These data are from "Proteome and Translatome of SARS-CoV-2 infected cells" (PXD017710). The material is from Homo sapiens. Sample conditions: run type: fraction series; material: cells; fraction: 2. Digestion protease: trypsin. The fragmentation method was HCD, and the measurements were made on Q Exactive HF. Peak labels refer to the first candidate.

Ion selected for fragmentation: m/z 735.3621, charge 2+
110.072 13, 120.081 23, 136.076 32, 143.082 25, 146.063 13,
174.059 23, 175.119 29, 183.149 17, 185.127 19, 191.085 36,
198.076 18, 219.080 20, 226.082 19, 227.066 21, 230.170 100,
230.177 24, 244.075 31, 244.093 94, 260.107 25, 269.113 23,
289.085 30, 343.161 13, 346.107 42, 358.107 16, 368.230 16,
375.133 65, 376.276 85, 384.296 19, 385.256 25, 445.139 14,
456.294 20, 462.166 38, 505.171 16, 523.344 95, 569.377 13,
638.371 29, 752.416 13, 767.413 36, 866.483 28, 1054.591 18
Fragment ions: 376.276 is y1, 523.344 is y2, 638.371 is y3, 767.413 is y4, 866.483 is y5, 505.171 is b4, 244.075 is b2-H2O, 343.161 is internal QDV, 120.081 is Imm-F, 230.170 is whole tag
Assignment: NM[Oxidation]QDVVEDFK[TMT6plex] [confident, 99%]
Modified residues: oxidation on M2 and a TMT 6/10/11-plex tag on K10 | Monoisotopic mass: 1468.7071 Da | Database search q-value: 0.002 | Taxon: Homo sapiens | Measured neutral mass: 1468.710 Da